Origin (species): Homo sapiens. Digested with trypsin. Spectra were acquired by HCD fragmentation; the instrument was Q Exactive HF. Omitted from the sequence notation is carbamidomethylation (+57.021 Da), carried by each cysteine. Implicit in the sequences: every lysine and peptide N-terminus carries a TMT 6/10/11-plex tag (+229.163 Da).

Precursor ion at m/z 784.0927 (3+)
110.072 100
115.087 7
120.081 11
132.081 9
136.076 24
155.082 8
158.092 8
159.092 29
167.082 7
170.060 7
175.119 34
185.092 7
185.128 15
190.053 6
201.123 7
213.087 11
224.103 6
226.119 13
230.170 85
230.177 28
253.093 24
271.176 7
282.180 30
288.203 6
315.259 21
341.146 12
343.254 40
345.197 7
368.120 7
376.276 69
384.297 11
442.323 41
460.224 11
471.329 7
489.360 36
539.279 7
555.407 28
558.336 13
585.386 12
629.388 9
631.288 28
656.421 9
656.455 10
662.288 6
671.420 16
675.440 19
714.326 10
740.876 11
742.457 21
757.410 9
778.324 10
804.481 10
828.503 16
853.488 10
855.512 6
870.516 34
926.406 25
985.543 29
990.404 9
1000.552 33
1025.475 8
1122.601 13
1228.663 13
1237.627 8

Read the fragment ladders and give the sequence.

Given a precursor m/z of 784.0927 and a charge of 3+, the neutral mass equals 2349.256 Da.

y series read C-terminus first; origin at water plus a proton (19.018):
y1 175.119: +156.101 = R
y2 288.203: +113.084 = L/I
y 558.336: +270.133 = tentatively N + R, order unknown
y 671.420: +113.084 = L/I
y 742.457: +71.037 = A
y 870.516: +128.059 = Q
y 985.543: +115.027 = D
y 1122.601: +137.058 = H
y 1237.627: +115.026 = D
Last y ion to whole peptide (MH+): 1112.64 = residues not identified by this step

b ladder as read from the N-terminus, with a proton (1.007) as the base:
b1 343.254: +342.247 = L/I with the terminal +229.16
b2 442.323: +99.069 = V
b3 555.407: +113.084 = L/I
b4 656.455: +101.048 = T
b6 828.503: +172.048 = tentatively D + G, order unknown
b8 1000.552: +172.049 = tentatively D + G, order unknown
b10 1228.663: +228.111 = tentatively D + L/I, or E + V, or M + P, order unknown

The complement of y 1237.627 lies 113.09 from b 1000.552: L/I

Putting the steps together: LVLT<gap 172.048><gap 172.049>LDHDQAL<gap 270.133>LR. This is not a full sequence. Each L may be isoleucine.

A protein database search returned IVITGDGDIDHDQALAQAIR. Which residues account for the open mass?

- GD: calculated 172.048, observed 172.048
- GD: calculated 172.048, observed 172.049
- AQA: calculated 270.133, observed 270.133
Its calculated mass is 2349.249 Da, and the precursor gives 2349.256.

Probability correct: 99%
Assignments:
imm H	110.072
tag ion	230.170
b2	442.323
b1	343.254
y1	175.119
y8	870.516
b8	1000.552
y9	985.543
b3	555.407
internal-DH	253.093
y7	742.457
a1	315.259
y6	671.420
b6	828.503
internal-AL	185.128
b10	1228.663
y10	1122.601
y5	558.336
b12(2+)	740.876
y8-NH3	853.488
b4	656.455
y11	1237.627
y1-NH3	158.092
internal-DHD	368.120
y2-NH3	271.176
y2	288.203